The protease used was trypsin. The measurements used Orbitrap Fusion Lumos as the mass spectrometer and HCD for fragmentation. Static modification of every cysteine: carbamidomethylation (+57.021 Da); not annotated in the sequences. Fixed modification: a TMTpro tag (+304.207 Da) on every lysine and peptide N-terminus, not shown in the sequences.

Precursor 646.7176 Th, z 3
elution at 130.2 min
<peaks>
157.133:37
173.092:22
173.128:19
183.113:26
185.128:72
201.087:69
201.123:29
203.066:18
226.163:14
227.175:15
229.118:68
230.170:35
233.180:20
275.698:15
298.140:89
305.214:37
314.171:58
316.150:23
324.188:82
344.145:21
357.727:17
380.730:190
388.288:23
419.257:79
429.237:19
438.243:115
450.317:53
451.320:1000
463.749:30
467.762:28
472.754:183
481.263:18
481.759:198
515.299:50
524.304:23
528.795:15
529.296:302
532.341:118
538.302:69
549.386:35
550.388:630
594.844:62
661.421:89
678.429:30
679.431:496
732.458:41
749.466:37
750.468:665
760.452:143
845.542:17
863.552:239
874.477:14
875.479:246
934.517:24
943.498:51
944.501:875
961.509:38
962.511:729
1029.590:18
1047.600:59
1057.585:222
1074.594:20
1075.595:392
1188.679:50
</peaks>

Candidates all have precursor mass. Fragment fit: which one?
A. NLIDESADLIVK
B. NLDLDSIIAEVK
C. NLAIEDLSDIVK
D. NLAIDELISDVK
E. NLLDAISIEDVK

Selected: B, NLDLDSIIAEVK.

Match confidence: high, 99%
Ion assignments: 157.13 -> int(IA-CO), 173.09 -> int(AE-CO), 173.13 -> int(SI-CO), 183.11 -> int(SI-H2O), 185.13 -> int(IA), 201.09 -> int(AE), 201.12 -> int(SI), 203.07 -> int(DS), 226.16 -> y1²⁺, 227.18 -> int(II), 229.12 -> int(LD), 275.70 -> y2²⁺, 298.14 -> int(LDS-H2O), 305.21 -> tag ion, 314.17 -> int(IAE), 316.15 -> int(LDS), 344.15 -> int(DLD), 419.26 -> b1, 429.24 -> int(LDSI), 451.32 -> y1, 532.34 -> b2, 550.39 -> y2, 661.42 -> y3-H2O, 679.43 -> y3, 732.46 -> y4-H2O, 750.47 -> y4, 760.45 -> b4, 845.54 -> y5-H2O, 863.55 -> y5, 875.48 -> b5, 934.52 -> a6, 944.50 -> b6-H2O, 962.51 -> b6, 1047.60 -> a7, 1057.59 -> b7-H2O, 1075.60 -> b7, 1188.68 -> b8